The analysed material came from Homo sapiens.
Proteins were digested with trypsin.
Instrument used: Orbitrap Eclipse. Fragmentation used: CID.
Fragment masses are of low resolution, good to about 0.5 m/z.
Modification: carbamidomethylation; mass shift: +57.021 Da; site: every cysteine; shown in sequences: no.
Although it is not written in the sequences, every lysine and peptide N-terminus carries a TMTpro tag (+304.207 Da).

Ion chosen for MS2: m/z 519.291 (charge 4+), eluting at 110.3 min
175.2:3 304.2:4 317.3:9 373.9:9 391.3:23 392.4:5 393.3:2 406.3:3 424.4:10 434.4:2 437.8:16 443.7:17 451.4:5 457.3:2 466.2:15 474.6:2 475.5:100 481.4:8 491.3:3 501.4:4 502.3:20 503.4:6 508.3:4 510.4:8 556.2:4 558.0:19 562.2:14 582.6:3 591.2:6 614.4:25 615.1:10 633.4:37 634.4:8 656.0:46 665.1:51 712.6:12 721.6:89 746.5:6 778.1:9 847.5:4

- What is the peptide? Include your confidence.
  GPVREGDVLTLLESER
Match confidence: 0.99

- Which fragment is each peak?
  175.2 is y1; 304.2 is y2; 317.3 is y5^2; 373.9 is y6^2; 391.3 is y3; 392.4 is y3+i; 424.4 is y7^2; 502.3 is y4-18; 503.4 is y4-18+i; 508.3 is b7^2; 558.0 is b8^2; 614.4 is b9^2; 633.4 is y5; 634.4 is y5+i; 656.0 is b10-18^2; 665.1 is b10^2; 712.6 is b11-18^2; 721.6 is b11^2; 746.5 is y6; 778.1 is b12^2; 847.5 is y7

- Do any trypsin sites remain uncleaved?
  The enzyme failed to cut after R4, giving a count of 1.

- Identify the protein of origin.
  Small ribosomal subunit protein eS28 (RPS28, P62857), residues 48 to 63.